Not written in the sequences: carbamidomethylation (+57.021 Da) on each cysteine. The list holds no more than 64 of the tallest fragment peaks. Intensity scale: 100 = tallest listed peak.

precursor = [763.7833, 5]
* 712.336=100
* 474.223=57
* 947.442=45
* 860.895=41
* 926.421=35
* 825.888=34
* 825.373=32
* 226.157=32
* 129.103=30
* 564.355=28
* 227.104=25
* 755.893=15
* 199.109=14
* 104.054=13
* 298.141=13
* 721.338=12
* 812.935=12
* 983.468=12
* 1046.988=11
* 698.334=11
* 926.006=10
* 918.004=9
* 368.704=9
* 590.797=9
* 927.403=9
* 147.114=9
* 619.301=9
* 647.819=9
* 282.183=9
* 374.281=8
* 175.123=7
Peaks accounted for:
y1 +K: 147.114
y7: 721.338
y9 +PE: 947.442
y9++: 474.223
y15++: 755.893
y18++ +QVL: 926.006
b7++: 368.704
b11++: 590.797
b12++ +G: 619.301
b13++ +G: 647.819
b14++ +E: 712.336
b16++ +PE: 825.373
b17++ +A: 860.895
b18++ +M: 926.421
b20++ +LQ: 1046.988
b20+++: 698.334
y1-H2O: 129.103
internal-EP-CO: 199.109
internal-PK: 226.157
internal-EP: 227.104
internal-PAL: 282.183
internal-PEA: 298.141
imm. M: 104.054
Possible sequences:
  SGRAQVHVSEEGGEPEAMLQVLGPKPALPEGTEDTAK (prob. 0.90)
Mods: none
Mass error: -1.1 ppm
Explained intensity: 82%
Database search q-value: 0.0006
From protein: Gelsolin (Gsn, P13020)
Protein's organism: Mus musculus
Observed mass: 3813.880 Da

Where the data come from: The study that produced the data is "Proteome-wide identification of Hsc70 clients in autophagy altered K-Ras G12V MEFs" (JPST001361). The sample material stems from Mus musculus. Recorded for this sample: strain: mouse embryonic fibroblasts, K-Ras G12V; material: cells; extract: Hsc70 co-immunoprecipitation. The digest was prepared with trypsin. The mass spectrometer was Q Exactive.